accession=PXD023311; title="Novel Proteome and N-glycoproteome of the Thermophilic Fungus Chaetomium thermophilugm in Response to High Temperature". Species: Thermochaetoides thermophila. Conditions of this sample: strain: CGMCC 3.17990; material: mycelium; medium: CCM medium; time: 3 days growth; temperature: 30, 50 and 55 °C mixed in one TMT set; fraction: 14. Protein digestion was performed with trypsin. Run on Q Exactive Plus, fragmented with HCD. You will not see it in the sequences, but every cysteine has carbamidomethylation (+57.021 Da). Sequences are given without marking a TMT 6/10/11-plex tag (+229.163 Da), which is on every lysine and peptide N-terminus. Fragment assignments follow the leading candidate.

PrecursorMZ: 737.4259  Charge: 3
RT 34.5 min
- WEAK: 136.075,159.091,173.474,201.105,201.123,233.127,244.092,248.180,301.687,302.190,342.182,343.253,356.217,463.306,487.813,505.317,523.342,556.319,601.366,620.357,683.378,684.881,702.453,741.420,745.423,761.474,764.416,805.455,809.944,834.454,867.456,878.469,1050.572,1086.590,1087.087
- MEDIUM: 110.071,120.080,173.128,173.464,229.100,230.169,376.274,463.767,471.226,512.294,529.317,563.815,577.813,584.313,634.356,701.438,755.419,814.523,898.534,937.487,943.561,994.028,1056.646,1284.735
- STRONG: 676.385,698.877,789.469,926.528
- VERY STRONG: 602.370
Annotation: 376.27 is y(1); 505.32 is y(2); 602.37 is y(3); 301.69 is y(3)++; 701.44 is y(4); 814.52 is y(5); 943.56 is y(6); 1056.65 is y(7); 1284.74 is y(9); 343.25 is b(1); 529.32 is b(3); 676.39 is b(4); 789.47 is b(5); 926.53 is b(6); 463.77 is b(6)++; 512.29 is b(7)++; 577.81 is b(8)++; 634.36 is b(9)++; 698.88 is b(10)++; 755.42 is b(11)++; 761.47 is a(5); 898.53 is a(6); 201.11 is internal PM-CO; 229.10 is internal PM; 342.18 is internal PML; 356.22 is internal LEL; 471.23 is internal PMLE; 584.31 is internal PMLEL; 683.38 is internal PMLELV; 110.07 is Imm-H; 120.08 is Imm-F; 230.17 is intact tag
Peptide candidates:
1) IADFLHPMLELVPEK [high, 99%]
Modified residues: only the fixed ones | Molecular formula: C98[13C]8H170N20[15N]2O26S | Calculated monoisotopic mass: 2209.2586 Da | Taxon: Chaetomium thermophilum | Stretches of unproven order: A2-D3